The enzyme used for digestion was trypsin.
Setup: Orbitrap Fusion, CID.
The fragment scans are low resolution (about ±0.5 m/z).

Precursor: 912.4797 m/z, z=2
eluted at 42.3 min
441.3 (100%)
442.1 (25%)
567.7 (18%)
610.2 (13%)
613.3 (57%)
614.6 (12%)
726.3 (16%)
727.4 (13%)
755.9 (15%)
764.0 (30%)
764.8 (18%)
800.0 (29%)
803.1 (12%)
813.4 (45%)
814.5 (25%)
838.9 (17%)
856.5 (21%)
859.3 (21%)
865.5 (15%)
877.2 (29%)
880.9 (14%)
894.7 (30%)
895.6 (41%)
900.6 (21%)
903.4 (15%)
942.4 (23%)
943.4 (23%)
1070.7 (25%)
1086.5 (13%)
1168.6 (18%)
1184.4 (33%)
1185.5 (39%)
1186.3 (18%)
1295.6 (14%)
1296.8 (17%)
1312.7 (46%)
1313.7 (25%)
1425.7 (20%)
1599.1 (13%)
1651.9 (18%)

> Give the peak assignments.
441.3 = y3; 442.1 = y3 isotope; 613.3 = y5; 726.3 = y6; 764.0 = y13++; 813.4 = y7; 814.5 = y7 isotope; 865.5 = b8-NH3; 903.4 = prec-H2O++; 942.4 = y8; 1184.4 = y10; 1295.6 = y11-NH3; 1312.7 = y11; 1313.7 = y11 isotope; 1425.7 = y12

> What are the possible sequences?
#1 LLATLQNQESLGDHER | 99%

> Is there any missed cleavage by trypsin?
No site was missed.

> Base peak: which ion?
m/z 441.3 is labelled y3, which refers to the last 3 residues (HER), charge 1+.